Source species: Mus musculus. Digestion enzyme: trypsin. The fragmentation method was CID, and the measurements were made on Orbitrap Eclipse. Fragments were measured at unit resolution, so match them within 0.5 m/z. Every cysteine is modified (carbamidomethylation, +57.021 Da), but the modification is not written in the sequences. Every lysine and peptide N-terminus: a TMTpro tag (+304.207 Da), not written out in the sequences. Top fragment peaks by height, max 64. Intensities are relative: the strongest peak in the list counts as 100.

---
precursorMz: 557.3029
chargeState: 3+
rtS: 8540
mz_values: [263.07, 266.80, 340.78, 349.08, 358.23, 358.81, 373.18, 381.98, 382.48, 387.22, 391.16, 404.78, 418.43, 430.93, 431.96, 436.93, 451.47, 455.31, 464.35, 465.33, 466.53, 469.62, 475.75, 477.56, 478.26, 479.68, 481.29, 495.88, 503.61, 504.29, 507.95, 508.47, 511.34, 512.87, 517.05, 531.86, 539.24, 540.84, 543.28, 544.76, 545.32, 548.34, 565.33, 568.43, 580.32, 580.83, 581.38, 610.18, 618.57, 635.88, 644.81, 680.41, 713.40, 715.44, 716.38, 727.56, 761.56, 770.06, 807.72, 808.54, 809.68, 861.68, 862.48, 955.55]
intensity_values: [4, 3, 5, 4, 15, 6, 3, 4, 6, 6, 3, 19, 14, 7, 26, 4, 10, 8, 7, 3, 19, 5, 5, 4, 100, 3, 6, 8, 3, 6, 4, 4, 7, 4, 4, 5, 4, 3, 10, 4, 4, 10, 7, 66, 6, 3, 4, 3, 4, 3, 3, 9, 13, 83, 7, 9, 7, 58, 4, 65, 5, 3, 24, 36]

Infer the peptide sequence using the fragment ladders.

The precursor sits at m/z 557.3029 with charge 3+, so the neutral mass is 1668.887 Da.

Take water plus a proton (19.018) as the start and read the y series from the C-terminus:
y? 511.34: +492.32 = a gap that this step does not resolve
y? 568.43: +57.09 = G
y? 715.44: +147.01 = F
y? 862.48: +147.04 = F
MH+ minus the last y ion: 807.41 = possibly A + K(+304.21), after taking off the terminal +304.21

b ladder, starting at 1.007 for a proton, read from the N-terminus:
b1 418.43: +417.42 = L/I with the terminal +304.21
b2 565.33: +146.90 = F
b3 680.41: +115.08 = D
b4 808.54: +128.13 = Q
b5 955.55: +147.01 = F

The steps fix LFDQFFG<492.32>, where a mass stands for residues that they leave open. L stands for leucine or isoleucine, which have the same mass.

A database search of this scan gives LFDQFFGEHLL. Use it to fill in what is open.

EHLL weighs 492.270, for the gap of 492.32.
Its calculated mass is 1668.884 Da, and the precursor gives 1668.887.

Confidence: confident
Assignments: y(4)+ (511.34) | y(5)+ (568.43) | y(6)+ (715.44) | y(6)++ (358.23) | y(7)+ (862.48) | y(7)++ (431.96) | y(8)++ (495.88) | b(1)+ (418.43) | b(2)+ (565.33) | b(3)+ (680.41) | b(4)+ (808.54) | b(4)++ (404.78) | b(5)+ (955.55) | b(5)++ (478.26) | b(7)++ (580.32) | b(9)++ (713.40) | b(10)++ (770.06) | y(6)+ 13C (716.38) | b(4)+ 13C (809.68)